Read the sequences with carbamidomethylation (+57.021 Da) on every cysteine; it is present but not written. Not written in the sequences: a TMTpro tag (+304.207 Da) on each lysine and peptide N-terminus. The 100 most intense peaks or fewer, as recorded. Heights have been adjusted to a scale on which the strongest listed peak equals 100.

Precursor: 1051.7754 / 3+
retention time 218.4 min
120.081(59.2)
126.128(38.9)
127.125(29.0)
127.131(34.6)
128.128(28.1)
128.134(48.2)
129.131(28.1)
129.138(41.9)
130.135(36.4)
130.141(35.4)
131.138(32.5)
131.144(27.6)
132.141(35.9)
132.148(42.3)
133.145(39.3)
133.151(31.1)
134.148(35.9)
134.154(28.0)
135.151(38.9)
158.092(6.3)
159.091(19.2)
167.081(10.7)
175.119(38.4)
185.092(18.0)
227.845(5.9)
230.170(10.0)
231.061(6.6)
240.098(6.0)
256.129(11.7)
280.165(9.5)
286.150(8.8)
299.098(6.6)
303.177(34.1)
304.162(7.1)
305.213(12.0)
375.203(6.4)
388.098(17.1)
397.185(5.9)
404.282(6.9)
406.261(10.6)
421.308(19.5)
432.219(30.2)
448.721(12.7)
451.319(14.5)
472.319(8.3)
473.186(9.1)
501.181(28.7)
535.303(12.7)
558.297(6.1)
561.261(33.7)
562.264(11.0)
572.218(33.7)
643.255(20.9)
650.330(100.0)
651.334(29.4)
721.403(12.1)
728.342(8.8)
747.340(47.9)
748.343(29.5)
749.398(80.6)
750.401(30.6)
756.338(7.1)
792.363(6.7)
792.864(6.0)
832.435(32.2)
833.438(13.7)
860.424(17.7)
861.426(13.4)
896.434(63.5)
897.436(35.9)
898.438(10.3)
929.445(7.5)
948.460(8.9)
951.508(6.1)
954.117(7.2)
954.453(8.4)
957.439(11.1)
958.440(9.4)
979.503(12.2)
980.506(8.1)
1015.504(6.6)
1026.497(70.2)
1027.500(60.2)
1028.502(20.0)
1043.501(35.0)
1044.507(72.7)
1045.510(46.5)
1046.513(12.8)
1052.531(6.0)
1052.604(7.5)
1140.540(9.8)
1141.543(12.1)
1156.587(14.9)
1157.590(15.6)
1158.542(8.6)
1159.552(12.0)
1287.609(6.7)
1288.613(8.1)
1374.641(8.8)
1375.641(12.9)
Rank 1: TEDVM[Oxidation]FIS[Phospho]DNES[Phospho]FNPSLWEEQR
How sure: highly likely, 95%
Other candidates: none found
Chemical formula: C124[13C]7H196N30[15N]2O52P2S
Monoisotopic mass: 3152.3048 Da
Share of listed intensity explained: 85%
Protein match: Erbin (ERBIN, Q96RT1)
Measured neutral mass: 3152.304 Da
Peak identities:
ion	m/z
b3	650.330
b4	749.398
y8	1044.507
y8-H2O	1026.497
b5	896.434
y8-H2O M+1	1027.500
immonium F	120.081
reporter ion	128.134
y5	747.340
y8 M+1	1045.510
reporter ion	132.148
reporter ion	129.138
reporter ion	133.145
reporter ion	135.151
reporter ion	126.128
y1	175.119
reporter ion	130.135
reporter ion	132.141
reporter ion	134.148
b5 M+1	897.436
reporter ion	130.141
b6	1043.501
reporter ion	127.131
y2	303.177
y4	561.261
reporter ion	131.138
b5-CH4SO	832.435
reporter ion	133.151
b4 M+1	750.401
y3	432.219
y5 M+1	748.343
b3 M+1	651.334
reporter ion	127.125
reporter ion	128.128
reporter ion	129.131
reporter ion	134.154
reporter ion	131.144
y8-H2O M+2	1028.502
immonium W	159.091
internal PS	185.092
y6	860.424
b7 M+1	1157.590
b7	1156.587
b5-CH4SO M+1	833.438
y6 M+1	861.426
y11-H3PO4 M+1	1375.641
y8 M+2	1046.513
b2	535.303
b6-CH4SO	979.503
a4	721.403
y9-H2O M+1	1141.543
tag ion	305.213
y9 M+1	1159.552
y4 M+1	562.264
internal PS-H2O	167.081
b1	406.261
b5 M+2	898.438
y9-H2O	1140.540
y11-H3PO4	1374.641
y2-NH3	286.150
y9	1158.542
b6-CH4SO M+1	980.506
y10-H2O M+1	1288.613
y7-H2O	929.445
y10-H2O	1287.609
a6	1015.504
y1-NH3	158.092

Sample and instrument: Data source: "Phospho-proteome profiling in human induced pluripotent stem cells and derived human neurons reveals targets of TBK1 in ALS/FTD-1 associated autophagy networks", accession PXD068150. Sample organism: Homo sapiens. The sample: method: TMTpro 18-plex, Orbitrap HCD MS2. Proteolysis: trypsin. Fragmentation mode: HCD.